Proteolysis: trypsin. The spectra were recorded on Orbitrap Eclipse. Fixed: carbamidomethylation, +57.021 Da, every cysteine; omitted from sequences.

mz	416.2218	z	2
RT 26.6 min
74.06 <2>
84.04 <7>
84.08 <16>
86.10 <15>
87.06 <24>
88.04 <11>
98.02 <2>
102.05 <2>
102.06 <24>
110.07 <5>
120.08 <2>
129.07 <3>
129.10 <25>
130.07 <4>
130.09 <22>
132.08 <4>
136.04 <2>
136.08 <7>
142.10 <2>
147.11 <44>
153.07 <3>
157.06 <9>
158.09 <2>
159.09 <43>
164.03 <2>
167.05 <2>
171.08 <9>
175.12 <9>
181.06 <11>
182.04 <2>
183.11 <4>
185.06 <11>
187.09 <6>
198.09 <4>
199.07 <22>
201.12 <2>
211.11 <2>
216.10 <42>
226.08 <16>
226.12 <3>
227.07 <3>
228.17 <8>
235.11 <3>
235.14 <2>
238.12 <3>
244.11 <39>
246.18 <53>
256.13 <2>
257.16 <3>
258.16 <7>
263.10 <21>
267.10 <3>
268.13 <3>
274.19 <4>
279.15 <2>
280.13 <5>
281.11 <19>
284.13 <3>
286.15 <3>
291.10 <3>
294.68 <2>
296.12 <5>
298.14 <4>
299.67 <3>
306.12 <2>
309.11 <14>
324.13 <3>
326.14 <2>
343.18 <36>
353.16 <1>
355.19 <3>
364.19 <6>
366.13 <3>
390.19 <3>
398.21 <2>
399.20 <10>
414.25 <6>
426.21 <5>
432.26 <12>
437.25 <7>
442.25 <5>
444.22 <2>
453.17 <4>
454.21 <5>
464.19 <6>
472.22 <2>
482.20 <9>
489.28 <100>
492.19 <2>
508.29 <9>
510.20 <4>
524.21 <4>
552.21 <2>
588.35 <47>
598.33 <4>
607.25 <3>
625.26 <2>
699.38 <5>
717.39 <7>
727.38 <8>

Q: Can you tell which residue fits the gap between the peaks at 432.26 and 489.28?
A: The peaks are 57.02 apart, matching glycine (G) with residue mass 57.02.

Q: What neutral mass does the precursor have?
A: It comes to 830.429 Da, via (m/z − 1.00728) × 2.

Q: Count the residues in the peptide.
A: 7 residues.

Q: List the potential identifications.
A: NEVGWVK
Confidence: firm
Other candidates: none found

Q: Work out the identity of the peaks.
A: 84.04 (E-H2O immonium); 84.08 (K-NH3 immonium); 87.06 (a1); 102.06 (E immonium); 129.10 (y1-H2O); 130.09 (y1-NH3); 147.11 (y1); 159.09 (W immonium); 216.10 (a2); 226.08 (b2-H2O); 227.07 (b2-NH3); 228.17 (y2-H2O); 244.11 (internal-GW); 246.18 (y2); 294.68 (y5++); 326.14 (b3-NH3); 343.18 (internal-VGW); 414.25 (y3-H2O); 432.26 (y3); 442.25 (internal-VGWV); 489.28 (y4); 588.35 (y5); 699.38 (y6-H2O); 717.39 (y6)

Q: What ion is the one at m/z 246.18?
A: The ion y2 accounts for m/z 246.18: the last 2 residues (VK), charge 1+.

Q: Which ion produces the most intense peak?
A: m/z: 489.28 | Ion: y4 | Description: the last 4 residues (GWVK), charge 1+

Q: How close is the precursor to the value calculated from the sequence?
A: Theoretical m/z = 416.2216, thus error = +0.5 ppm.

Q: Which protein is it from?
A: Rhoptry protein 4 (ROP4, Q5Y808), residues 351 to 357; number of other genes with the same peptide: 1.